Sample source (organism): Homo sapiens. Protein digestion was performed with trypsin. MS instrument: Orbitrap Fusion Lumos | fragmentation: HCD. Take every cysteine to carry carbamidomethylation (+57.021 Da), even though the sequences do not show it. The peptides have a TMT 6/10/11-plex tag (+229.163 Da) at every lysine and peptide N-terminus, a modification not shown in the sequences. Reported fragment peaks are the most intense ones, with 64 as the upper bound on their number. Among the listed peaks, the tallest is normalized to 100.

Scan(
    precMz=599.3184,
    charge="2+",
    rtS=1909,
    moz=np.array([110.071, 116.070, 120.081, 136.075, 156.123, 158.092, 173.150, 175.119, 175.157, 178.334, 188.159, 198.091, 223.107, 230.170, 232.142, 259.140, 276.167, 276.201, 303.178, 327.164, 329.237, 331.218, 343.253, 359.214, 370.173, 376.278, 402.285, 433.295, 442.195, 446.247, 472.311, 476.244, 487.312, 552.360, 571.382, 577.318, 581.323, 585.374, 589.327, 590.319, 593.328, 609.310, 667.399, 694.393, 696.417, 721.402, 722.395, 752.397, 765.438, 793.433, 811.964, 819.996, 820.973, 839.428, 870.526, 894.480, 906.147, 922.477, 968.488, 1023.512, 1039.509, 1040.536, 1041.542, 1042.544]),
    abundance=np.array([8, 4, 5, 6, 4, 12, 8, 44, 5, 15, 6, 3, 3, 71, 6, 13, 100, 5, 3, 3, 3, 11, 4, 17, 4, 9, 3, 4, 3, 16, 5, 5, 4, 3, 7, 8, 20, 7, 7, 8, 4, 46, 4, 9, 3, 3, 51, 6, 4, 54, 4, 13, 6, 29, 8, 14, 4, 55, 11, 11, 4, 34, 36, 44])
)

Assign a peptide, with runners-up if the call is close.
ESYLAETR (prob. 99%)

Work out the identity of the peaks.
y2 = 276.167 | whole tag = 230.170 | b6 = 922.477 | b5 = 793.433 | b4 = 722.395 | b3 = 609.310 | y1 = 175.119 | y7 = 839.428 | b1 = 359.214 | b2 = 446.247 | a6 = 894.480 | y2-NH3 = 259.140 | y1-NH3 = 158.092 | a1 = 331.218 | b7 = 1023.512 | p-H2O(2+) = 590.319 | y5 = 589.327 | y6 = 752.397 | Y immonium = 136.075 | y4 = 476.244 | a5 = 765.438

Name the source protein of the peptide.
Myopalladin (MYPN, Q86TC9), residues 18 to 25.

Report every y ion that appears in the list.
y1, y2, y4, y5, y6 and y7.

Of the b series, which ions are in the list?
b1, b2, b3, b4, b5, b6 and b7.